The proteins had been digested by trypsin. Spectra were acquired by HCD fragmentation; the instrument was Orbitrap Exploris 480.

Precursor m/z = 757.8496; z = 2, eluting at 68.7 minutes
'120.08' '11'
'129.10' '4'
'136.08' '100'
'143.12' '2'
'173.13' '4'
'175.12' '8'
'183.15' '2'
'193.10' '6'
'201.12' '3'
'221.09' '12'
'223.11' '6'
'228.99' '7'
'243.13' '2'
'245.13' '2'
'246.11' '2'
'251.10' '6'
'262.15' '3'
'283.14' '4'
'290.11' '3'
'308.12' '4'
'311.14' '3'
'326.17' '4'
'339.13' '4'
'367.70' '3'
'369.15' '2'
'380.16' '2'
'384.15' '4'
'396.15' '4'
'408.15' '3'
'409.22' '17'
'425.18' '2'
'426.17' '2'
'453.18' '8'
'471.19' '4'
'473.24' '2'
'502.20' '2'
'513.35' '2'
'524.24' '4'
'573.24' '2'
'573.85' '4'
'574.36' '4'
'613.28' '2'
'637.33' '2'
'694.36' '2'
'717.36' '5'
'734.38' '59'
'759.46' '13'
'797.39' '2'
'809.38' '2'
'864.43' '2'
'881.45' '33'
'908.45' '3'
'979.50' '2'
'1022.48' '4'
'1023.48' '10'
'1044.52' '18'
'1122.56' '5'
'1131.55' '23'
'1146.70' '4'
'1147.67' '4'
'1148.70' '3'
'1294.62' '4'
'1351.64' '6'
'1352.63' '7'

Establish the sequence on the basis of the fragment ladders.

The precursor is at m/z 757.8496, its charge is 2+, and its neutral mass is 1513.685 Da.

y series, C-terminal end first, starting from the mass of water plus a proton (19.018):
y1 175.12: +156.10 = R
y2 262.15: +87.03 = S
y3 409.22: +147.07 = F
y4 524.24: +115.02 = D
y5 637.33: +113.09 = L/I
y6 734.38: +97.05 = P
y7 881.45: +147.07 = F
y8 1044.52: +163.07 = Y
y9 1131.55: +87.03 = S
y11 1351.64: +220.09 = a gap that may be G + Y (this step gives no order)
Delta (MH+ - last y): 163.05 = Y

b series read N-terminus first; origin at a proton (1.007):
b2 221.09: +220.08 = a gap that may be G + Y (this step gives no order)
b3 384.15: +163.06 = Y
b4 471.19: +87.04 = S

Between the cleavages of b 221.09 and y 1351.64, by the precursor mass: 57.03 = G

Matched to YGYSYFPLDFSR, 1513.688 Da calc. The steps do not tell L from I, so the letters chosen there are not shown by the ladders.

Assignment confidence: 99%
What each peak is:
136.08 imm Y
734.38 y6
881.45 y7
1131.55 y9
1044.52 y8
409.22 y3
221.09 b2
120.08 imm F
175.12 y1
453.18 b4-18
251.10 int YS
223.11 int YS-28
1351.64 y11
193.10 a2
717.36 y6-17
308.12 int GYS
384.15 b3
524.24 y4
471.19 b4
283.14 int YF-28
326.17 int PLD
311.14 int YF
290.11 int GYS-18
367.70 y6^2+
262.15 y2
637.33 y5
245.13 y2-17
473.24 int FPLD
864.43 y7-17